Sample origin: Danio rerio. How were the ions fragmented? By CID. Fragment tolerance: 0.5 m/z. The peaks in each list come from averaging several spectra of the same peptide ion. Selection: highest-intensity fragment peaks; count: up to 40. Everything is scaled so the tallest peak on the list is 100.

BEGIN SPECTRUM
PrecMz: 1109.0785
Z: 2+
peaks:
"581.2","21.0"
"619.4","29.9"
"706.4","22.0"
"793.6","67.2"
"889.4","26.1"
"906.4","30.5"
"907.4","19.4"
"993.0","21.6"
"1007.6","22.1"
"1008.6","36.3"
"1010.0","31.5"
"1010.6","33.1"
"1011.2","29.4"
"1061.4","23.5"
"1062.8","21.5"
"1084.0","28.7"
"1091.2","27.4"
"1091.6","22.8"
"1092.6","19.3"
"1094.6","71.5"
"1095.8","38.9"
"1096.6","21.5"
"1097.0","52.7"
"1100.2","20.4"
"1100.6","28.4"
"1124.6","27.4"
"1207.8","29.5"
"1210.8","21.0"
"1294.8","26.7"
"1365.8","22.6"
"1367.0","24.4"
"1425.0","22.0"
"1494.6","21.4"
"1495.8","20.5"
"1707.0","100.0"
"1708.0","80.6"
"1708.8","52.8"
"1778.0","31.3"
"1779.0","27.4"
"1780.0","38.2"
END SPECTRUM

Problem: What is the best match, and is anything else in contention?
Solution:
- VVLQAPDEASLSTLSSTLEEK - secure, 99%

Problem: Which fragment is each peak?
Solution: y5 (619.4); y6 or b7-17 (706.4); y7 (793.6); y8 (906.4); y8 iso1 (907.4); y9 (1007.6); y19(2+) (1010.0); b10 (1010.6); y10 (1094.6); parent-18(2+) (1100.2); y11 (1207.8); b12 (1210.8); y12 (1294.8); y13 (1365.8); b14 (1425.0); y16 (1707.0); y16 iso1 (1708.0); y17 (1778.0); y17 iso1 (1779.0)